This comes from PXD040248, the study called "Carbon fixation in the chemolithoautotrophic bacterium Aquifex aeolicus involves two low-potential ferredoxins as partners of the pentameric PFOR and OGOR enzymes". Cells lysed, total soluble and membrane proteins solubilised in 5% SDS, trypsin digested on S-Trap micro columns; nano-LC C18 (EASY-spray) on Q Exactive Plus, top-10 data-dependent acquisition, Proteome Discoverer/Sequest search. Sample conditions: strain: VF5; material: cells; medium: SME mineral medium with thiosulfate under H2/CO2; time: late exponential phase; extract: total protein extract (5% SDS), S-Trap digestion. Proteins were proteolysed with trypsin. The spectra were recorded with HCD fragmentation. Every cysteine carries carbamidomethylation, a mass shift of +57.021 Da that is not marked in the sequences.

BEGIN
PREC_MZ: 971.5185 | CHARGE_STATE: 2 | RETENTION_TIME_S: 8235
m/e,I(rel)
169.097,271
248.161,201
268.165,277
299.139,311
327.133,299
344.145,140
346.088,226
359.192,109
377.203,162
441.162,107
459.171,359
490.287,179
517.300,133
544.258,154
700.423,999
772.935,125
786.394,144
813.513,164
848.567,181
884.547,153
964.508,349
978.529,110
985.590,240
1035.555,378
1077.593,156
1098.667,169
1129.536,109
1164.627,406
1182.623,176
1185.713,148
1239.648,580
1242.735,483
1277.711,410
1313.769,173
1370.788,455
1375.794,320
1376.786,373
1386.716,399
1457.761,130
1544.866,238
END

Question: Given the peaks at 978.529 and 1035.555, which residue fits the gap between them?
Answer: The separation is 57.026, consistent with glycine (G) at residue mass 57.021.

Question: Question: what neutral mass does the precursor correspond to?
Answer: The neutral mass is 1941.022 Da, from (m/z − 1.00728) × 2.

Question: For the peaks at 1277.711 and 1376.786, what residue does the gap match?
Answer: Peak-to-peak difference 99.075; matches valine (V), residue mass 99.068.

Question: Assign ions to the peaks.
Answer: 517.300 is y4; 964.508 is y8; 1077.593 is y9 +L; 1164.627 is y10 +S; 1277.711 is y11 +L; 1376.786 is y12 +V; 1544.866 is y14 +PA; 772.935 is y14^2; 327.133 is b2 +YY; 978.529 is b9; 1035.555 is b10 +G; 299.139 is a2; 268.165 is internal PAV

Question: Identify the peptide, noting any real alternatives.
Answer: YYAPAVLSLGNLYLQEK
ID confidence: near certain
Further peaks fit a co-eluting peptide: VALSNAFGFGGTNATLVFR/2 at m/z 971.52, with 1182.623 is y11; 1239.648 is y12; 1386.716 is y13; 1457.761 is y14